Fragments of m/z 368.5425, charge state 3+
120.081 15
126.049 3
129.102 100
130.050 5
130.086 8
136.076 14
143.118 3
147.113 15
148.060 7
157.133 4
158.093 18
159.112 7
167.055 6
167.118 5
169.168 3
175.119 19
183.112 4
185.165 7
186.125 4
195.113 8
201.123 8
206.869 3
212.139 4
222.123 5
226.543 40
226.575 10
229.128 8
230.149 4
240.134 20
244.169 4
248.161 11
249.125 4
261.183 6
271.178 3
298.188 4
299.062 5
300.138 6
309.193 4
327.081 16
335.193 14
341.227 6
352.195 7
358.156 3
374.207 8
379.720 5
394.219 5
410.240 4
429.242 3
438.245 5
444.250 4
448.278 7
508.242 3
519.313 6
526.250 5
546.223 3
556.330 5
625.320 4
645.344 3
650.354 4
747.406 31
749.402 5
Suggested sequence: VEKPMALSTK
Match probability: 0.99
Calculated monoisotopic mass: 1102.6056 Da; Error: +0.0 ppm; Intensity explained: 40%; Neutral mass: 1102.606 Da
Identified fragments: y1 = 147.113, y2 = 248.161, y3 = 335.193, y4 = 448.278, y5 = 519.313, y6 = 650.354, y7 = 747.406, y7(2+) = 374.207, y1-18 = 129.102, y1-17 = 130.086, y2-18 = 230.149, a2 = 201.123, internal-PMA = 300.138

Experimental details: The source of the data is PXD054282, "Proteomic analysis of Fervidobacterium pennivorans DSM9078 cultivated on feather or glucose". The biological material was derived from Fervidobacterium pennivorans DSM 9078. Digestion of the proteins employed trypsin. Run on Orbitrap Exploris 480.